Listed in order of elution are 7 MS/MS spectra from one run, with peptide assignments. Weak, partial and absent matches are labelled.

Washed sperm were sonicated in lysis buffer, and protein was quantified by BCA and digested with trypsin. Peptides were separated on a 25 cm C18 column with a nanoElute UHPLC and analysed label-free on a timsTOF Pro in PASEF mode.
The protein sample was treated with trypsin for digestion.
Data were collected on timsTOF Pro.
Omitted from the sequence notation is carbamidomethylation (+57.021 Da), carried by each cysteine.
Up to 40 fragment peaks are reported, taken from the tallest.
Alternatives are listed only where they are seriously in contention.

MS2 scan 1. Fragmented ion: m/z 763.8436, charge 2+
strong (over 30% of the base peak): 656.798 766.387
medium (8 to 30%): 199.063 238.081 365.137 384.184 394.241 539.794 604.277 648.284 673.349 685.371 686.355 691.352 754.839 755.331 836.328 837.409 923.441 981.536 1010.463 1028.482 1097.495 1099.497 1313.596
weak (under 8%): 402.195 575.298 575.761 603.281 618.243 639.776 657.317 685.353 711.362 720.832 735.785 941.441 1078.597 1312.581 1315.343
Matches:
1) DVSQS[Dehydrated]SSYSQTEVK 15%
2) DVSQSS[Dehydrated]SYSQTEVK 10%
3) none of these 75%
Explained peaks, assuming the first: 384.184 = internal VSQS[Dehydrated]; 604.277 = y11-H2O++; 648.284 = y12-NH3++; 656.798 = y12++; 691.352 = y6; 754.839 = precursor-H2O++; 755.331 = precursor-NH3++; 836.328 = b8; 923.441 = y8-H2O; 941.441 = y8; 1010.463 = y9-H2O; 1028.482 = y9; 1097.495 = y10; 1312.581 = y12

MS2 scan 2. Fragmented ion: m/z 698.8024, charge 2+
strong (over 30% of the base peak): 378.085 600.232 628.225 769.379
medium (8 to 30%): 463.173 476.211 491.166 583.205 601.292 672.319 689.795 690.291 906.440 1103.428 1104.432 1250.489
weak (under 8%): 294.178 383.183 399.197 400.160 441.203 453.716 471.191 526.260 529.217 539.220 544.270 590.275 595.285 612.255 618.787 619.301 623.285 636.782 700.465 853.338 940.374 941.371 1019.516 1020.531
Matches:
1) CGCLHPAGSYFK 99%
Explained peaks: 294.178 = y2; 378.085 = b3; 453.716 = y8++; 463.173 = a4; 476.211 = internal PAGSY; 491.166 = b4; 526.260 = y4-H2O; 544.270 = y4; 590.275 = y10++; 600.232 = a5; 601.292 = y5; 618.787 = y11++; 628.225 = b5; 672.319 = y6; 689.795 = precursor-H2O++; 690.291 = precursor-NH3++; 769.379 = y7; 853.338 = b8; 906.440 = y8; 940.374 = b9; 1019.516 = y9; 1103.428 = b10; 1104.432 = b10 M+1; 1250.489 = b11

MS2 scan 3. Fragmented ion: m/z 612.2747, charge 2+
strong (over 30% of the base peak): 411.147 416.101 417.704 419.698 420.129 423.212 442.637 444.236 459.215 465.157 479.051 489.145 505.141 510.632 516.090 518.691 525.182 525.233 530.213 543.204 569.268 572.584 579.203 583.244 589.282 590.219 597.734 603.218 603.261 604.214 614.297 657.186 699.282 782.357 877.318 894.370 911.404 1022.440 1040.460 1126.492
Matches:
1) PSQEQEYSQK 75%
2) none of these 25%
Explained peaks: 699.282 = b6; 782.357 = y6; 894.370 = y7-NH3; 911.404 = y7; 1022.440 = y8-NH3; 1126.492 = y9

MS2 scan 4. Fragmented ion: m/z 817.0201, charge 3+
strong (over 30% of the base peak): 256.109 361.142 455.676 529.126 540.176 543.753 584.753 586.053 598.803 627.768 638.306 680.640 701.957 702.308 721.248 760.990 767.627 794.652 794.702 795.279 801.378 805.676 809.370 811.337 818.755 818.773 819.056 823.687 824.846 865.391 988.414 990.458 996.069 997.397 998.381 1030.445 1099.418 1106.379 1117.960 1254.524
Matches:
1) [Glu->pyro-Glu]-EGNEGHDLYVVSHNDYYAGEAK 35%
2) none of these 65%
Explained peaks: 627.768 = y11++; 638.306 = y6; 721.248 = b7; 801.378 = y7; 811.337 = precursor-NH3+++; 824.846 = b15++; 997.397 = b9; 1030.445 = y9; 1254.524 = y11

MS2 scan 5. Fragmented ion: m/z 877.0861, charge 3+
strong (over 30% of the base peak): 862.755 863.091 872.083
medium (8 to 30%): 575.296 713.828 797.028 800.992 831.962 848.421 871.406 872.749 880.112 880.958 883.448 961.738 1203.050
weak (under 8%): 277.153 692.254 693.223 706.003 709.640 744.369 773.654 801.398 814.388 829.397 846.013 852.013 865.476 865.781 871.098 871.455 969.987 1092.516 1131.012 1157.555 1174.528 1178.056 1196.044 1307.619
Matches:
1) LK[Carbamyl]ECCDKPLLEKSHCIAEVEK 15%
2) LKECCDKPLLEK[Carbamyl]SHCIAEVEK 10%
3) LKECCDK[Carbamyl]PLLEKSHCIAEVEK 5%
4) [Carbamyl]-LKECCDKPLLEKSHCIAEVEK 5%
5) none of these 65%
Explained peaks, assuming the first: 575.296 = y5; 814.388 = b13-NH3++; 848.421 = y7; 871.098 = precursor-H2O+++; 871.406 = precursor-NH3+++

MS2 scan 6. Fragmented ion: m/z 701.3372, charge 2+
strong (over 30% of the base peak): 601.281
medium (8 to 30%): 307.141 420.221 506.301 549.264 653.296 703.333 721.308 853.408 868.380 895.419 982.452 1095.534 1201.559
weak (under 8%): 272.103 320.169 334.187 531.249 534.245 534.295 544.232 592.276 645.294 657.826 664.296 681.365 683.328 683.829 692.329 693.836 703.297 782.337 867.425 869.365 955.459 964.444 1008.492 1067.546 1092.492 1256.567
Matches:
1) SLHT[Dehydrated]LFGDELCK 85%
2) none of these 15%
Explained peaks: 307.141 = y2; 320.169 = b3-H2O; 420.221 = y3; 506.301 = a5; 531.249 = y4-H2O; 534.295 = b5; 549.264 = y4; 592.276 = y10-H2O++; 601.281 = y10++; 657.826 = y11++; 664.296 = y5; 681.365 = b6; 692.329 = precursor-H2O++; 703.297 = y6-H2O; 721.308 = y6; 853.408 = b8; 868.380 = y7; 964.444 = b9-H2O; 982.452 = b9; 1067.546 = a10; 1095.534 = b10; 1201.559 = y10

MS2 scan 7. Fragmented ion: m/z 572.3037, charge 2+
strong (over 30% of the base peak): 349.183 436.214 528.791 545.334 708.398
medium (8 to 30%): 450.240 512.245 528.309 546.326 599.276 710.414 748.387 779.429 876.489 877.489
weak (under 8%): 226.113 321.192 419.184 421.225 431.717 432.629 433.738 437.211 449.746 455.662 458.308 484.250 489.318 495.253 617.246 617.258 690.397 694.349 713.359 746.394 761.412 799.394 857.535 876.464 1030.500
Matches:
1) D[Dehydrated]LGPAYSILGR 85%
2) none of these 15%
Explained peaks: 436.214 = b5; 458.308 = y4; 528.309 = y5-NH3; 545.334 = y5; 599.276 = b6; 690.397 = y6-H2O; 708.398 = y6; 761.412 = y7-H2O; 779.429 = y7; 799.394 = b8; 876.489 = y8; 877.489 = y8 M+1